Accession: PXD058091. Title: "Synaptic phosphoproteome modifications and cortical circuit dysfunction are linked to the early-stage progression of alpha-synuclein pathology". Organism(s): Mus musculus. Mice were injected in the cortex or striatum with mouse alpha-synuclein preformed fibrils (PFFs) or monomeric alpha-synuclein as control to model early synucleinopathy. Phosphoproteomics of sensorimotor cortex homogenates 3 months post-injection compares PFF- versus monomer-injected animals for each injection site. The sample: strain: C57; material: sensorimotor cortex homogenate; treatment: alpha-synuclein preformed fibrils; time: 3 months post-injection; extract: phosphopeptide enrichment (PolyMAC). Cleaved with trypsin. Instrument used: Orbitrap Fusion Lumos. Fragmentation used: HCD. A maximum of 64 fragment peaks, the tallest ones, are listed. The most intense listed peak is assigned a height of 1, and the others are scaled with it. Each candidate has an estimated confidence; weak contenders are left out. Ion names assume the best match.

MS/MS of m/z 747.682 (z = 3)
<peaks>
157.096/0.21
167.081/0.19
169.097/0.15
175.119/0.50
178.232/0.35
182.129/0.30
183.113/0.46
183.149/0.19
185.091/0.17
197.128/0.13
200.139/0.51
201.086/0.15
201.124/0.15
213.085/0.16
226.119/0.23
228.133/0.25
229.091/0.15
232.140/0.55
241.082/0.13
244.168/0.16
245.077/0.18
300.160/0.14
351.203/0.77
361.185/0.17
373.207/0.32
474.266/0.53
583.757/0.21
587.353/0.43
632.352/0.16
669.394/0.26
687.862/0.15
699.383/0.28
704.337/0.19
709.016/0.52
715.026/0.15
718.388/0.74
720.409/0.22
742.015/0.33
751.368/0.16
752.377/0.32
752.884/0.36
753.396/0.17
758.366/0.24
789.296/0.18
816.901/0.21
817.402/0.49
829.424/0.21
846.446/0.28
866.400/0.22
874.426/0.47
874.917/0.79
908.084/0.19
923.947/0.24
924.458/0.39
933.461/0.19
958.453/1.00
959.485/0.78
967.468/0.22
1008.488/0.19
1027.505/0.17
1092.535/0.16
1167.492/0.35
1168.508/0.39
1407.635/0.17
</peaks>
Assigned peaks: y17-98^2 at 958.453; y6 at 718.388; y2 at 232.140; y4 at 474.266; a2 at 200.139; y1 at 175.119; y15^2 at 874.426; y5 at 587.353; y13^2 M+1 at 752.884; y13^2 at 752.377; y7 at 846.446; b2 at 228.133; y16^2 at 923.947; y7-17 at 829.424; y14^2 at 816.901; y3 at 361.185; y12^2 at 687.862; p-98^3 at 715.026
Likeliest peptide: QVS[+79.9663]VDEERSGDIQMLLEGR
Probability correct: 99%
Mods: phosphorylation on S3
Formula: C88H150N27O37PS
Monoisotopic mass: 2240.0144 Da
Matched intensity: 36%
Cleavages seen: 13 of 18
Protein: Junctophilin-3 (Jph3, Q9ET77)
Protein's organism: Mus musculus
Order taken from the database: Q1-V2, R8-I12